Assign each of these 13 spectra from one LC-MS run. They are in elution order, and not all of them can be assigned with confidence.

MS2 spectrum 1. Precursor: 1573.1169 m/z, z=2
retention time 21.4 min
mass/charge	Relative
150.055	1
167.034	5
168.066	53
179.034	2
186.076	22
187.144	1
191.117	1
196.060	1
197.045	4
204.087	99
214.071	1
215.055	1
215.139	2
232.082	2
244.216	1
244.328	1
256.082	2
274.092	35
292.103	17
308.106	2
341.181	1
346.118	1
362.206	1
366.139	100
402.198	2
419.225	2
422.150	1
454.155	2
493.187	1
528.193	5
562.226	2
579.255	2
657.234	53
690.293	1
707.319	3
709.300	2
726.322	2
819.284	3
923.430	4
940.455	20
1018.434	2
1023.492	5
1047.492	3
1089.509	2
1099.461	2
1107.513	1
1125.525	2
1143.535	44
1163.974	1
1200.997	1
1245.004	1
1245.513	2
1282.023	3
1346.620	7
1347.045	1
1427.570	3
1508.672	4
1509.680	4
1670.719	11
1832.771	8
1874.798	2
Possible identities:
1. TLFC(cam)N(HexNAc4Hex5NeuAc2)ASK (90%)
Mods: carbamidomethylation on C4 and an N-glycan of composition HexNAc4Hex5NeuAc2 on N5
Assigned peaks: ox HexNAc-2H2O at 168.066; ox HexNAc-H2O at 186.076; a2 at 187.144; ox HexNAc at 204.087; b2 at 215.139; ox NeuAc-H2O at 274.092; ox NeuAc at 292.103; int FC(cam) at 308.106; int C(cam)NA at 346.118; b3 at 362.206; ox HexHexNAc at 366.139; y4-NH3 at 402.198; y4 at 419.225; int FC(cam)N at 422.150; int FC(cam)NA at 493.187; ox Hex2HexNAc at 528.193; y5-NH3 at 562.226; y5 at 579.255; ox HexHexNAcNeuAc at 657.234; b6-NH3 at 690.293; b6 at 707.319; y6-NH3 at 709.300; y6 at 726.322; Y0 at 940.455; Y1 at 1143.535; Y2 at 1346.620; Y3 at 1508.672; Y3+i at 1509.680; Y4 at 1670.719; Y5 at 1832.771

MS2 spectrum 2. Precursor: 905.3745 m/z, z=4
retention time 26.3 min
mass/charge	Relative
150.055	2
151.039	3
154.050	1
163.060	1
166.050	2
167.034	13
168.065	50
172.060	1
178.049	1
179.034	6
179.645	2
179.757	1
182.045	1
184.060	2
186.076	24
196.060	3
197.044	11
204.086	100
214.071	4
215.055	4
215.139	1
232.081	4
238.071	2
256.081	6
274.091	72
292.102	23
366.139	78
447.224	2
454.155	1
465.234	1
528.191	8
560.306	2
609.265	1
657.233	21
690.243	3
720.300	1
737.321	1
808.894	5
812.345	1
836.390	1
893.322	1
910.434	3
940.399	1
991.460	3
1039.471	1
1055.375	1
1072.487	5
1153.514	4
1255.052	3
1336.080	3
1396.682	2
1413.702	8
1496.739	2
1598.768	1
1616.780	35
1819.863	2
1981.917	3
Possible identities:
1. ITYSIVQTN(HexNAc4Hex5NeuAc2)C(cam)SK (90%)
Mods: an N-glycan of composition HexNAc4Hex5NeuAc2 on N9 and carbamidomethylation on C10
Assigned peaks: ox HexNAc-2H2O at 168.065; ox HexNAc-H2O at 186.076; ox HexNAc at 204.086; b2 at 215.139; ox NeuAc-H2O at 274.091; ox NeuAc at 292.102; ox HexHexNAc at 366.139; b4-H2O at 447.224; b4 at 465.234; ox Hex2HexNAc at 528.191; b5-H2O at 560.306; y5 at 609.265; ox HexHexNAcNeuAc at 657.233; y6-NH3 at 720.300; y6 at 737.321; Y1^2 at 808.894; y7 at 836.390; Y2^2 at 910.434; Y3^2 at 991.460; Y4^2 at 1072.487; Y5^2 at 1153.514; Y0 at 1413.702; Y1 at 1616.780; Y2 at 1819.863; Y3 at 1981.917

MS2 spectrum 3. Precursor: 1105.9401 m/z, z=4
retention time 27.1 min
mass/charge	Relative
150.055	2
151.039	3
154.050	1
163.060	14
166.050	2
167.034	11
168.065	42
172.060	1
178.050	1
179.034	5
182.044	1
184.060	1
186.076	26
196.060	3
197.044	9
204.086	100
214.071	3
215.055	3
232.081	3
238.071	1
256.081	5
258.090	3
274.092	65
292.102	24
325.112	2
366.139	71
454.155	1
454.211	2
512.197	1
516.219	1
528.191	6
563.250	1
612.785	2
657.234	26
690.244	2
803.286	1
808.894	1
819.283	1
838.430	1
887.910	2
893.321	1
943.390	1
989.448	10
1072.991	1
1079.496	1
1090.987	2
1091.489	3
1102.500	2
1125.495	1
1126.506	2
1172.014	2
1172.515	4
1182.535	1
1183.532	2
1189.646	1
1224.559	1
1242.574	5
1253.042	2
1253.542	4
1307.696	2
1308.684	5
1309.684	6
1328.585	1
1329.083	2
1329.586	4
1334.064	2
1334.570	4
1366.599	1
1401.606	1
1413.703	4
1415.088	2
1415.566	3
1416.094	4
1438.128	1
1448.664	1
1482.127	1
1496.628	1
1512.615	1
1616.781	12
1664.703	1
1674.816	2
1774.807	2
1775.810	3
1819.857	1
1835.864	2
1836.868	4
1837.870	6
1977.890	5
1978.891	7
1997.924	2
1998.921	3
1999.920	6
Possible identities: no reliable match

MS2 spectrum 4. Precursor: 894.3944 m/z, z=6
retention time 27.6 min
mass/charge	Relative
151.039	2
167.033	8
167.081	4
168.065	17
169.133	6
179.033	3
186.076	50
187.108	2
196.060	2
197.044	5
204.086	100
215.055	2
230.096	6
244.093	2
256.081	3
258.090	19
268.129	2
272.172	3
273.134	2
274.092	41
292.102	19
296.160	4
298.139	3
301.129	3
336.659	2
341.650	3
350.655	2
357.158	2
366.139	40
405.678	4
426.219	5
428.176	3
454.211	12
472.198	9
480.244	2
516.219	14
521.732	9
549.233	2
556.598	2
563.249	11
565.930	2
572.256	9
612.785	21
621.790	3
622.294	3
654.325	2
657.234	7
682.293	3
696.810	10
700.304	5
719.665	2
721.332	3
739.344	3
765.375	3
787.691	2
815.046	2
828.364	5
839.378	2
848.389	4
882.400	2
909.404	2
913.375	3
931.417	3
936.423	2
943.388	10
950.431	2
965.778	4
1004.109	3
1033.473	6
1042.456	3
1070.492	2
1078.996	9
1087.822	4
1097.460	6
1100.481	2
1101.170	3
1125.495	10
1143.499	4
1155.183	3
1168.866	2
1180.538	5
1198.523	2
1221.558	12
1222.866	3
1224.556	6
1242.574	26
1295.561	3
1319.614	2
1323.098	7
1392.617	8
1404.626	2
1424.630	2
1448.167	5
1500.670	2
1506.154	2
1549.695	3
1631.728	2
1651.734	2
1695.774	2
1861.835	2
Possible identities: no peptide assigned

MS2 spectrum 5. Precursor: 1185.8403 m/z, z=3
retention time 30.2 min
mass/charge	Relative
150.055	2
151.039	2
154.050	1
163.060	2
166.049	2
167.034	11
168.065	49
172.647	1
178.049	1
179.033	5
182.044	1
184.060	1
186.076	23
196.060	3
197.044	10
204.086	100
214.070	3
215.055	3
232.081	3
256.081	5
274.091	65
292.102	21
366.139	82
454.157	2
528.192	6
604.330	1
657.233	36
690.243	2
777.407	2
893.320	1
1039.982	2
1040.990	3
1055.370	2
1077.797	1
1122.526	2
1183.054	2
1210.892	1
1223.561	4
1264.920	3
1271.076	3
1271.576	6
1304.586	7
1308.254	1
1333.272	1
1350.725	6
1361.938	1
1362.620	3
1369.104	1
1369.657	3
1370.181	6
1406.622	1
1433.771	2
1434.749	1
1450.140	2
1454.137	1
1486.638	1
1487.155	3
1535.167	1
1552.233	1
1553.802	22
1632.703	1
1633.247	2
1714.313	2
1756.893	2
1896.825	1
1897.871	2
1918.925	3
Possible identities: unknown

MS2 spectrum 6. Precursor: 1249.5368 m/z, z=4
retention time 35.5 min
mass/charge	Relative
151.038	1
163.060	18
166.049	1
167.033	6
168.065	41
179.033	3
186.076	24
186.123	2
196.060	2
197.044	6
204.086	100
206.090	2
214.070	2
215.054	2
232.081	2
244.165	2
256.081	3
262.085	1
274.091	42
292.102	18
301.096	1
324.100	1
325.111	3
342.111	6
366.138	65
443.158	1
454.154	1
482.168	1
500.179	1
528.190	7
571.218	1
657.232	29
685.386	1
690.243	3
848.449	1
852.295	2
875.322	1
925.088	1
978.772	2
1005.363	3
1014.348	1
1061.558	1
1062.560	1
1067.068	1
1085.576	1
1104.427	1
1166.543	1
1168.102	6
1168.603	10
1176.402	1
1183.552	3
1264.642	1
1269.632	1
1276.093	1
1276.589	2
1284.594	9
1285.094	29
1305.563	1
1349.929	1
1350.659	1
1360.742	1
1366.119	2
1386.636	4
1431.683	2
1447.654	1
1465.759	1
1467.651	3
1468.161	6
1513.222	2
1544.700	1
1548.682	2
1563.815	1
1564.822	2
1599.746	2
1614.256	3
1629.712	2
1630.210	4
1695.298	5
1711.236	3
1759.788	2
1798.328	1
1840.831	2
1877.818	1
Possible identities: no peptide assigned

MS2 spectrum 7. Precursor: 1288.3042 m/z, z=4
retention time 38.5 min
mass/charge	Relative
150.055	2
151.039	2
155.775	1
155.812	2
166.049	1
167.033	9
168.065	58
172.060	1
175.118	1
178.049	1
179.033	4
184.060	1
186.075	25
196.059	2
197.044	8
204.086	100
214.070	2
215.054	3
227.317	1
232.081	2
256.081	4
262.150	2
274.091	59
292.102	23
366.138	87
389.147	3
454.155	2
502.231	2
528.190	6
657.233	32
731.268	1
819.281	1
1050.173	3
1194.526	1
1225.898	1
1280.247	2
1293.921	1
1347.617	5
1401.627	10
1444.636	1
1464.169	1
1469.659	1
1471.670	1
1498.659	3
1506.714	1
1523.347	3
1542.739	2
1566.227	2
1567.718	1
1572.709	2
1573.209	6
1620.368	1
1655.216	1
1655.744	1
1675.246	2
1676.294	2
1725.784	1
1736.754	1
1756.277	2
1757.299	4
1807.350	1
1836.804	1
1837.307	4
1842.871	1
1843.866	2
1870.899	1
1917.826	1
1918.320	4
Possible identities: no confident match

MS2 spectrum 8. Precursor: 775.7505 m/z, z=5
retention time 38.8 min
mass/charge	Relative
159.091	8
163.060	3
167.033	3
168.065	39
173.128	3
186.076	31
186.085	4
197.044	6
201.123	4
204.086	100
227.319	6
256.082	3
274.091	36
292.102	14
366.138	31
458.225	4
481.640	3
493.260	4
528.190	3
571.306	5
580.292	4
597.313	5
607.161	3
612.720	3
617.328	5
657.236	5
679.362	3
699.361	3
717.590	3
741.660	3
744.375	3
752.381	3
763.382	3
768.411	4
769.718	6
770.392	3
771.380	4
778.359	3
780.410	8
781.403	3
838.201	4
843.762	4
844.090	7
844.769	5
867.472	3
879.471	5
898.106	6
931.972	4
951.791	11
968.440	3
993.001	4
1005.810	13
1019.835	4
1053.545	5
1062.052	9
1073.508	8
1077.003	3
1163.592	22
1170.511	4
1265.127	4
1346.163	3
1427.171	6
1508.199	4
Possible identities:
1. VDKDLQSLEDILHQVEN(HexNAc4Hex4NeuAc1)K (90%)
Mods: an N-glycan of composition HexNAc4Hex4NeuAc1 on N17
Assigned peaks: ox HexNAc-2H2O at 168.065; int SL-CO at 173.128; ox HexNAc-H2O at 186.076; int SL at 201.123; ox HexNAc at 204.086; ox NeuAc-H2O at 274.091; ox NeuAc at 292.102; ox HexHexNAc at 366.138; b4 at 458.225; ox Hex2HexNAc at 528.190; b5 at 571.306; y5 at 617.328; ox HexHexNAcNeuAc at 657.236; b6 at 699.361; Y2^3 at 843.762; Y2^3+i at 844.090; y7 at 867.472; b16^2 at 931.972; Y4^3 at 951.791; Y5^3 at 1005.810; Y0^2 at 1062.052; Y1^2 at 1163.592; Y2^2 at 1265.127; Y3^2 at 1346.163; Y4^2 at 1427.171; Y5^2 at 1508.199

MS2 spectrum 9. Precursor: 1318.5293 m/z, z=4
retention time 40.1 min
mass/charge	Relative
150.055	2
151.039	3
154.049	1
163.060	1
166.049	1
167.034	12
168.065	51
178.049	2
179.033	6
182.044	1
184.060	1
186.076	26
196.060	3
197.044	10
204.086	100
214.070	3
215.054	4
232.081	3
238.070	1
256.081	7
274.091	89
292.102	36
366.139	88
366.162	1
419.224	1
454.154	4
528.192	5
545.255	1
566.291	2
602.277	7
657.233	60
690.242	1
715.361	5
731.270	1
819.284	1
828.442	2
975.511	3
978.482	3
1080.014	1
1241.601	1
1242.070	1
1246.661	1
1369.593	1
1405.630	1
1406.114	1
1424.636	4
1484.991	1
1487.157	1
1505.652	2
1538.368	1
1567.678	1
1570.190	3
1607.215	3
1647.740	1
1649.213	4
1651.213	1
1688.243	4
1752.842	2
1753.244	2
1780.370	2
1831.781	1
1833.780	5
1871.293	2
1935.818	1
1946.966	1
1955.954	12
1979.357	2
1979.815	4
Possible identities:
1. YTGN(HexNAc6Hex7NeuAc4)ASALFILPDQDK at M+1 (90%)
Mods: an N-glycan of composition HexNAc6Hex7NeuAc4 on N4
Assigned peaks: ox HexNAc-2H2O at 168.065; ox HexNAc-H2O at 186.076; ox HexNAc at 204.086; ox NeuAc-H2O at 274.091; ox NeuAc at 292.102; ox HexHexNAc at 366.139; ox Hex2HexNAc at 528.192; y5 at 602.277; ox HexHexNAcNeuAc at 657.233; y6 at 715.361; y7 at 828.442; y8 at 975.511; Y1^2 at 978.482; Y2^2 at 1080.014; Y4^2 at 1242.070; y11 at 1246.661; Y1 at 1955.954

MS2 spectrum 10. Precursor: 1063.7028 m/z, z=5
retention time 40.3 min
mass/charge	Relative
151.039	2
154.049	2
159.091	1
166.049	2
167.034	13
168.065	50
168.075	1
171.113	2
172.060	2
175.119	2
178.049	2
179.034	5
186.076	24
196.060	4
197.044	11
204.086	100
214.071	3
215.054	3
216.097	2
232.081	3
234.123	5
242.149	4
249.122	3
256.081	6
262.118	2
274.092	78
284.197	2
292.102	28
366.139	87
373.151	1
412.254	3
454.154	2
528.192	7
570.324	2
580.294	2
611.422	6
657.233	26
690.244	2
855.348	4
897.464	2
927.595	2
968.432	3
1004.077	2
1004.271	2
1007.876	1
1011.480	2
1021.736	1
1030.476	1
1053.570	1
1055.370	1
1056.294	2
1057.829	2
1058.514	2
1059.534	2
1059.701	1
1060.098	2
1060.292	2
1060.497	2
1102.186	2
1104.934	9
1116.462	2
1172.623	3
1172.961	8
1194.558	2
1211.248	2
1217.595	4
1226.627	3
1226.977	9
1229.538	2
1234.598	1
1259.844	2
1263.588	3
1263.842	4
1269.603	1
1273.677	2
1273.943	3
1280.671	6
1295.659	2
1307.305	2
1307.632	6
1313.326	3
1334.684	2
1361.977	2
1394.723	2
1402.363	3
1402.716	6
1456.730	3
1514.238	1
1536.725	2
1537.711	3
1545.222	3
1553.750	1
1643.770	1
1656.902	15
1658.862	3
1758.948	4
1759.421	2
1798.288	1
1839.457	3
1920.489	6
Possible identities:
1. AVLQLNEEGVDTAGSTGVTLN(HexNAc4Hex5NeuAc2)LTSKPIILR (90%)
Mods: an N-glycan of composition HexNAc4Hex5NeuAc2 on N21
Assigned peaks: ox HexNAc-2H2O at 168.065; b2 at 171.113; y1 at 175.119; ox HexNAc-H2O at 186.076; ox HexNAc at 204.086; int AGS at 216.097; int LQ at 242.149; ox NeuAc-H2O at 274.092; b3 at 284.197; ox NeuAc at 292.102; ox HexHexNAc at 366.139; b4 at 412.254; ox Hex2HexNAc at 528.192; y5 at 611.422; ox HexHexNAcNeuAc at 657.233; b8 at 897.464; y8 at 927.595; Y1^3 at 1104.934; Y2^3 at 1172.623; Y2^3+i at 1172.961; Y3^3 at 1226.627; Y4^3 at 1280.671; Y5^3 at 1334.684; Y1^2 at 1656.902; Y3^2 at 1839.457; Y4^2 at 1920.489

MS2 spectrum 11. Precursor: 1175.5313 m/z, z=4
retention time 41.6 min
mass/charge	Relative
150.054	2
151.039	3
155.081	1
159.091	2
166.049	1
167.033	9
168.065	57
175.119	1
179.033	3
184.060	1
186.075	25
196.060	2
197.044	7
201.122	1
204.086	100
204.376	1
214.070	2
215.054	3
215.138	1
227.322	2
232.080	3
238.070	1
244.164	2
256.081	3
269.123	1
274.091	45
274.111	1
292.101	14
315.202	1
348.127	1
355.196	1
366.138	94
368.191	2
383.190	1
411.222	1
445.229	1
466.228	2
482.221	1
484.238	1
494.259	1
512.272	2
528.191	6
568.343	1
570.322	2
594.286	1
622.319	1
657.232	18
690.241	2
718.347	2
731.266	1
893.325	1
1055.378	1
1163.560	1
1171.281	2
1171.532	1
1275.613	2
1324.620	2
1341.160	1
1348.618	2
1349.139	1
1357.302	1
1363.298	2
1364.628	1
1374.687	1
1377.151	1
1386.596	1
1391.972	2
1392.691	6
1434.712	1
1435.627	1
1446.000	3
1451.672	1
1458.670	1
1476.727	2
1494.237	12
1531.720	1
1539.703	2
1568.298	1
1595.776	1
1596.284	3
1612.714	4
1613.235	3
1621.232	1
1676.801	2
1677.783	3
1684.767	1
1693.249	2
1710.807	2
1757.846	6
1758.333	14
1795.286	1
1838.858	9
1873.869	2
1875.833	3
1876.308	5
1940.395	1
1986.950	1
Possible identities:
1. N(HexNAc4Hex5NeuAc1)ATVLIWIYGGGFQTGTSSLHVYDGK at M+1 (90%)
Mods: an N-glycan of composition HexNAc4Hex5NeuAc1 on N1
Assigned peaks: imm(W) at 159.091; ox HexNAc-2H2O at 168.065; ox HexNAc-H2O at 186.075; int TV at 201.122; ox HexNAc at 204.086; b3-H2O at 269.123; ox NeuAc-H2O at 274.091; ox NeuAc at 292.101; ox HexHexNAc at 366.138; b4-H2O at 368.191; y4 at 482.221; ox Hex2HexNAc at 528.191; ox HexHexNAcNeuAc at 657.232; y6 at 718.347; y11 at 1163.560; y13-H2O at 1374.687; y13 at 1392.691; Y1^2 at 1494.237; Y2^2 at 1595.776; Y2^2+i at 1596.284; Y3^2 at 1676.801; y17 at 1710.807; Y4^2 at 1757.846; Y4^2+i at 1758.333; Y5^2 at 1838.858; y18 at 1873.869; y19 at 1986.950

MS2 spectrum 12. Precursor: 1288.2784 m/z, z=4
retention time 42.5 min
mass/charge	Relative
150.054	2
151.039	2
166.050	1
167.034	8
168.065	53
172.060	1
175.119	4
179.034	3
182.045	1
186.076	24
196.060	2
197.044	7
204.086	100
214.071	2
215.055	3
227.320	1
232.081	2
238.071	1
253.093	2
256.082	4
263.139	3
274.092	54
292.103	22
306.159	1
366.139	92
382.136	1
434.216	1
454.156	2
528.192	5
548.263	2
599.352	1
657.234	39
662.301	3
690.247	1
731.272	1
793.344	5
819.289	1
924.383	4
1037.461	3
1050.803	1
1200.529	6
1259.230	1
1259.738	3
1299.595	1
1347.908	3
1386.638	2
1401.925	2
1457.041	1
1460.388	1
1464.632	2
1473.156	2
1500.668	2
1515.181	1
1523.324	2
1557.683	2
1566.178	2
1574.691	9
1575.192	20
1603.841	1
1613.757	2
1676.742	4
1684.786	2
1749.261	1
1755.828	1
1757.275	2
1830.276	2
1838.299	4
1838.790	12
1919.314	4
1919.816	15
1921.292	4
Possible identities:
1. DHEN(HexNAc4Hex5NeuAc2)GTGTNTYAALNSVYLMMNNQMR (90%)
Mods: an N-glycan of composition HexNAc4Hex5NeuAc2 on N4
Assigned peaks: ox HexNAc-2H2O at 168.065; y1 at 175.119; ox HexNAc-H2O at 186.076; ox HexNAc at 204.086; b2 at 253.093; int VY at 263.139; ox NeuAc-H2O at 274.092; ox NeuAc at 292.103; y2 at 306.159; ox HexHexNAc at 366.139; b3 at 382.136; y3 at 434.216; ox Hex2HexNAc at 528.192; y4 at 548.263; ox HexHexNAcNeuAc at 657.234; y5 at 662.301; y6 at 793.344; y7 at 924.383; y8 at 1037.461; y9 at 1200.529; y10 at 1299.595; y11 at 1386.638; Y0^2 at 1473.156; y12 at 1500.668; Y1^2 at 1574.691; Y1^2+i at 1575.192; y13 at 1613.757; y14 at 1684.786; y15 at 1755.828; Y3^2 at 1757.275; Y4^2 at 1838.299; Y4^2+i at 1838.790; Y5^2 at 1919.314; Y5^2+i at 1919.816

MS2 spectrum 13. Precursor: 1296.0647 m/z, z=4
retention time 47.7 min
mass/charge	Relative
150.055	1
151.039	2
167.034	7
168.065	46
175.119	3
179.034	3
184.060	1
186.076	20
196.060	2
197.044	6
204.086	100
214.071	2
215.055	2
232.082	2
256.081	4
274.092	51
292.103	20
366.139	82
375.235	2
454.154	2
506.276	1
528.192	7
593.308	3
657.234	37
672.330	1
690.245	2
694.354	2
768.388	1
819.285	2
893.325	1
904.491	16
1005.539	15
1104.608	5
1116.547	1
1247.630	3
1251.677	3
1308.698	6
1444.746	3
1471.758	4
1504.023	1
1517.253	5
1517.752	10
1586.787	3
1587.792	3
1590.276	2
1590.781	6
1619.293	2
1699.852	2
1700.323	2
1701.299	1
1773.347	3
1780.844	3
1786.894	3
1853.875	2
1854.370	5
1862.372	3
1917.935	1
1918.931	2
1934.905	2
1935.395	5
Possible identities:
1. AN(HexNAc4Hex5Fuc1NeuAc2)LSSQALQMSLDYGFVTPLTSMSIR (90%)
Mods: an N-glycan of composition HexNAc4Hex5Fuc1NeuAc2 on N2
Assigned peaks: ox HexNAc-2H2O at 168.065; y1 at 175.119; ox HexNAc-H2O at 186.076; ox HexNAc at 204.086; ox NeuAc-H2O at 274.092; ox NeuAc at 292.103; ox HexHexNAc at 366.139; y3 at 375.235; y4 at 506.276; ox Hex2HexNAc at 528.192; y5 at 593.308; ox HexHexNAcNeuAc at 657.234; b7 at 672.330; y6 at 694.354; b8-NH3 at 768.388; y8 at 904.491; y9 at 1005.539; y10 at 1104.608; y11 at 1251.677; y12 at 1308.698; y13 at 1471.758; Y1^2 at 1517.253; Y1^2+i at 1517.752; y14 at 1586.787; y14+i at 1587.792; Y1+Fuc^2 at 1590.276; Y1+Fuc^2+i at 1590.781; Y4^2 at 1780.844; y16 at 1786.894; y17 at 1917.935; y17+i at 1918.931

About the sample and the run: Sample details: material: plasma. The peptides come from proteins digested with trypsin. Precursors were fragmented using HCD.